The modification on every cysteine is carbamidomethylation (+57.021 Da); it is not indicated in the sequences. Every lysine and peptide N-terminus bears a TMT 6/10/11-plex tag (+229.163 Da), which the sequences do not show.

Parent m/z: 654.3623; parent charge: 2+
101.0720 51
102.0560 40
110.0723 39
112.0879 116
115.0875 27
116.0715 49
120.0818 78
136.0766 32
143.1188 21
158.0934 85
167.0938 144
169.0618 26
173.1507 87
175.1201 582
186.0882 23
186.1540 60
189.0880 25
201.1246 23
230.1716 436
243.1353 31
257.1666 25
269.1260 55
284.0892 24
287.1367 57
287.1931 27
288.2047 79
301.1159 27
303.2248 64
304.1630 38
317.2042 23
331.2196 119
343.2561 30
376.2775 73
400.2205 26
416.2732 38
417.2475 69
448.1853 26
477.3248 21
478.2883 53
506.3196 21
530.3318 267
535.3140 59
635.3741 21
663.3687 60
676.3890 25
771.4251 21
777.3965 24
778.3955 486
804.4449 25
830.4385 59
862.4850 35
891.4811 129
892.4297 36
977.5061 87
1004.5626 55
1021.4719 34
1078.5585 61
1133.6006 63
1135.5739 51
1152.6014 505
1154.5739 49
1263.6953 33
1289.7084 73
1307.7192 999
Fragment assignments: y1 175.1201, y2 304.1630, y3 417.2475, y4 530.3318, y7 830.4385, y8 977.5061, b1 331.2196, b2 478.2883, b3 535.3140, b4 663.3687, b5 778.3955, b6 891.4811, b7 1004.5626, b8 1133.6006, y1-17 158.0934, y2-17 287.1367, y3-17 400.2205, a1 303.2248, a4 635.3741, parent 1307.7192, GQD internal 301.1159, FGQD internal 448.1853, immonium Q 101.0720, immonium E 102.0560, immonium R-17 112.0879, immonium F 120.0818, whole tag 230.1716
Proposed sequence: TFGQDIIER - secure
Modifications: only the fixed ones; Calculated monoisotopic mass: 1306.7084 Da; Precursor mass error: +1.3 ppm; Matched intensity: 68%; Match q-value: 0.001; Source protein: Ornithine carbamoyltransferase (argF, Q0K783); Neutral mass: 1306.710 Da; Order taken from the database: none

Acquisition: Derived from Cupriavidus necator H16. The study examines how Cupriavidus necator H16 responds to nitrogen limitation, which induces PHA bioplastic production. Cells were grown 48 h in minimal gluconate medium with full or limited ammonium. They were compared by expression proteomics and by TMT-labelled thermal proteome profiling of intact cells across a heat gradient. The sample: strain: H16; material: cells. Digest: trypsin. The instrument was Q Exactive. Processing: isotope clusters collapsed and converted to charge 1; other peaks left as measured.